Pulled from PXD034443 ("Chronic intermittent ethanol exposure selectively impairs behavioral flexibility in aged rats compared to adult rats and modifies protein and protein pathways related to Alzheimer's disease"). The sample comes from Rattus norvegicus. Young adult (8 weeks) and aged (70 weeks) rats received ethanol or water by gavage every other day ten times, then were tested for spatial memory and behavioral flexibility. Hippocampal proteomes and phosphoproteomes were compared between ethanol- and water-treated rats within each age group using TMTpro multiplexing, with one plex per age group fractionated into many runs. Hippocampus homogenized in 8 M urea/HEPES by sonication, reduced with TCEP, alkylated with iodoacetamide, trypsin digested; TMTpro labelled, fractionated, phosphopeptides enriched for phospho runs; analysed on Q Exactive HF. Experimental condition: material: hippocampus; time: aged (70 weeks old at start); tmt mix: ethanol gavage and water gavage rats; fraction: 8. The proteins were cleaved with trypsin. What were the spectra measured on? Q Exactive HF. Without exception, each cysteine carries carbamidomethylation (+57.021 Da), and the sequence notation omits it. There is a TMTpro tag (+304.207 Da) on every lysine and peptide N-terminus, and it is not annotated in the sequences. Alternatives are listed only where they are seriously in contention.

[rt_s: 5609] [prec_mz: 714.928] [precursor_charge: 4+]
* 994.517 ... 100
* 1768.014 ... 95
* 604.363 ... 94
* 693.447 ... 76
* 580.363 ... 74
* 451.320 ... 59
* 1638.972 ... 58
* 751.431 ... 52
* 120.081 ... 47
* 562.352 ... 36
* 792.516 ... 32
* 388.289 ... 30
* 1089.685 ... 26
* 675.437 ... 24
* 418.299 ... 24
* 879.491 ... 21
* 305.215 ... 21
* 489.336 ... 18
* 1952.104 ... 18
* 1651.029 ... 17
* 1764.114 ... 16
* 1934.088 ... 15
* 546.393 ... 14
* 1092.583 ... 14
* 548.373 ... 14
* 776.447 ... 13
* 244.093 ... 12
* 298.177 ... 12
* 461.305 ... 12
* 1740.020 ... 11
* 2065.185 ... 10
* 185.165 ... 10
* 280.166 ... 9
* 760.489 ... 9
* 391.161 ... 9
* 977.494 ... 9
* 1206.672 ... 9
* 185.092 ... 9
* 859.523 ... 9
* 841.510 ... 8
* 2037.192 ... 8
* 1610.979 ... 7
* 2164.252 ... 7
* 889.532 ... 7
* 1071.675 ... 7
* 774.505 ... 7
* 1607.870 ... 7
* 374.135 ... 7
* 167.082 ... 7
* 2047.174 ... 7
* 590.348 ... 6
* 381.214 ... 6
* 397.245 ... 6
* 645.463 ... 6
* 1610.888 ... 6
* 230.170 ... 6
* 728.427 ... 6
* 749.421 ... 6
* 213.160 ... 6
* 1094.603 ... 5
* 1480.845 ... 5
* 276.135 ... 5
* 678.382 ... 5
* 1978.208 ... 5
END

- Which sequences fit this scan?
  IADFQDVLKEPSIVLEK - very high, 99%

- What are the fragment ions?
    994.517 b6
  1768.014 b10
  604.363 b3
  693.447 y3
  580.363 y2
  451.320 y1
  1638.972 b9
  751.431 b4
  120.081 imm F
  562.352 y2-18
  792.516 y4
  1089.685 y7
  675.437 y3-18
  418.299 b1
  879.491 b5
  305.215 intact tag
  489.336 b2
  1952.104 b12
  1651.029 y9
  1764.114 y10
  1934.088 b12-18
  546.393 internal LK
  244.093 internal QD
  298.177 internal PSI
  1740.020 a10
  2065.185 b13
  185.165 internal VL-28
  280.166 internal PSI-18
  760.489 internal DVLK
  391.161 internal DFQ
  977.494 b6-17
  1206.672 b8
  185.092 internal PS
  2037.192 a13
  1610.979 a9
  2164.252 b14
  1071.675 y7-18
  774.505 y4-18
  167.082 internal PS-18
  2047.174 b13-18
  397.245 internal PSIV
  645.463 internal VLK
  213.160 internal VL
  276.135 internal FQ
  1978.208 y12

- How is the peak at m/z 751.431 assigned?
  Ion: b4. m/z: 751.431. Corresponds to the first 4 residues (IADF), charge 1+.

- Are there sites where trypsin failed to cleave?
  The sequence shows 1: after K9.

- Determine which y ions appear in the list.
  y1, y2, y3, y4, y7, y9, y10 and y12.